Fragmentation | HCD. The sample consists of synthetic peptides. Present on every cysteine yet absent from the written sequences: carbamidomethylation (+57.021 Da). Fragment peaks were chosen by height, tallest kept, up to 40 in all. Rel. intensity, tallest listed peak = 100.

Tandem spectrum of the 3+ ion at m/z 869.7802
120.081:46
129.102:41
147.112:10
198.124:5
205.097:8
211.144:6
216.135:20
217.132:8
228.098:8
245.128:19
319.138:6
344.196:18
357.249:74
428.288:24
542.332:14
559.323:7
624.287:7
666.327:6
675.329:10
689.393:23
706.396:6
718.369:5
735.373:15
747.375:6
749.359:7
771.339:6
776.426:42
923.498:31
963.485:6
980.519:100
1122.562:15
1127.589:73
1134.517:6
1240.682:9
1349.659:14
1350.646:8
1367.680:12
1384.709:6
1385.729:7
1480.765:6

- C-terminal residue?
  K = lysine.

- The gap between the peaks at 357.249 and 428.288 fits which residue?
  The peaks are 71.039 apart, matching alanine (A) with residue mass 71.037.

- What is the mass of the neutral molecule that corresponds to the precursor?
  A neutral mass of 2606.319 Da follows from (m/z − 1.00728) × 3.

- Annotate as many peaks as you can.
  147.112 -> y1 +K | 357.249 -> y3 +PL | 428.288 -> y4 +A | 542.332 -> y5 +N | 689.393 -> y6 +F | 776.426 -> y7 +S | 923.498 -> y8 +F | 980.519 -> y9 +G | 1127.589 -> y10 +F | 1240.682 -> y11 +L | 1384.709 -> y13 +GS | 216.135 -> b2 +SK | 559.323 -> b5 +PFV | 706.396 -> b6 +F | 1122.562 -> b11 | 1367.680 -> b14 +TGS | 1480.765 -> b15 +L | 129.102 -> y1-H2O | 963.485 -> y9-NH3 | 198.124 -> b2-H2O | 1349.659 -> b14-H2O | 1350.646 -> b14-NH3 | 675.329 -> b14-H2O^2 | 205.097 -> internal-FG | 211.144 -> internal-PL | 217.132 -> internal-PF-CO | 245.128 -> internal-PF | 319.138 -> internal-FGN | 344.196 -> internal-PFV | 120.081 -> imm F

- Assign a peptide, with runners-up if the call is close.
  - SKPFVFGNSSATGSLFGFSFNAPLK - 99%

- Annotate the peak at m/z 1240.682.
  At m/z 1240.682 the ion is y11, which denotes the last 11 residues (LFGFSFNAPLK), charge 1+.

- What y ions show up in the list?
  y1, y3, y4, y5, y6, y7, y8, y9, y10, y11 and y13.

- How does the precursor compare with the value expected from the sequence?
  Taking 869.7796 as the calculated m/z, the error equals +0.7 ppm.